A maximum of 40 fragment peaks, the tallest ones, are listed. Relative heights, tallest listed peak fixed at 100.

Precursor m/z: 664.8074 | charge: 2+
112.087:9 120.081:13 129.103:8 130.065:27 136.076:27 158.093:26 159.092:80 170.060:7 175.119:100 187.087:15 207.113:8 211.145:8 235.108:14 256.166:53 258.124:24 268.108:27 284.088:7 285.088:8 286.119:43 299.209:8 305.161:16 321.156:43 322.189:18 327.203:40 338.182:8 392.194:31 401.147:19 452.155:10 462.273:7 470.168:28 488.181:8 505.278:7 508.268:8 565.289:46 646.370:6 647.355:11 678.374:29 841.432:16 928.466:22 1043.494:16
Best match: [+27.9949]-AWDSYLGWFR (0.85)
Molecular formula: C65H81N15O16 | Theoretical neutral mass: 1327.5986 Da | Explained intensity: 64% | Cleavages seen: 8 of 9 | Protein match: Alginate export domain-containing protein (NITMOv2_4425, A0A0K2GIM6) | Species: Nitrospira moscoviensis | Precursor neutral mass: 1327.600 Da
Annotation:
175.119,y1
159.092,imm W
565.289,y4
286.119,b2
678.374,y5
470.168,b4-H2O
268.108,b2-H2O
136.076,imm Y
158.093,y1-NH3
258.124,a2
928.466,y7
401.147,b3
322.189,y2
1043.494,y8
305.161,y2-NH3
841.432,y6
120.081,imm F
112.087,imm R-NH3
508.268,y3
488.181,b4

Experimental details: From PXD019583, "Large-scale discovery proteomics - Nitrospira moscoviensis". Organism(s): Nitrospira moscoviensis. Sample details: strain: M-1; genome: NZ_CP011801.1; material: cells; medium: NOB mineral salts medium with nitrite; setting: membrane bioreactor, steady state; extract: membrane protein fraction (DDM solubilised). Enzyme: trypsin. The experiment used Q Exactive as its mass spectrometer.